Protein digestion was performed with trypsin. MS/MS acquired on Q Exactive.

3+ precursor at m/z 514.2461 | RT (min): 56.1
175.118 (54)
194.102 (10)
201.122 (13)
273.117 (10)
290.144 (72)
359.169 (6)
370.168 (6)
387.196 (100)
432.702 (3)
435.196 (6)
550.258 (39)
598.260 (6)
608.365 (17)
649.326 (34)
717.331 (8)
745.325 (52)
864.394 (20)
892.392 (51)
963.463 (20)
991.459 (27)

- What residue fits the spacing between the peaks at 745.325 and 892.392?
  The peaks are 147.067 apart, matching phenylalanine (F) with residue mass 147.068.

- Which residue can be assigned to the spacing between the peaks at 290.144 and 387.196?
  The spacing of 97.052 matches proline (P), whose residue mass is 97.053.

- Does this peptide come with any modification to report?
  No modification to report.

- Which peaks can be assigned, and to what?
  175.118: y1
194.102: y3 2+
273.117: y2-NH3
290.144: y2
370.168: y3-NH3
387.196: y3
435.196: b3
550.258: y4
598.260: b4
649.326: y5
717.331: a5
745.325: b5
864.394: a6
892.392: b6
963.463: a7
991.459: b7

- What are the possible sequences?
  YRDYFFVYPDR, almost certain, 99%

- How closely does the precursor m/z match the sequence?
  The theoretical m/z is 514.2455, which gives an error of +1.2 ppm.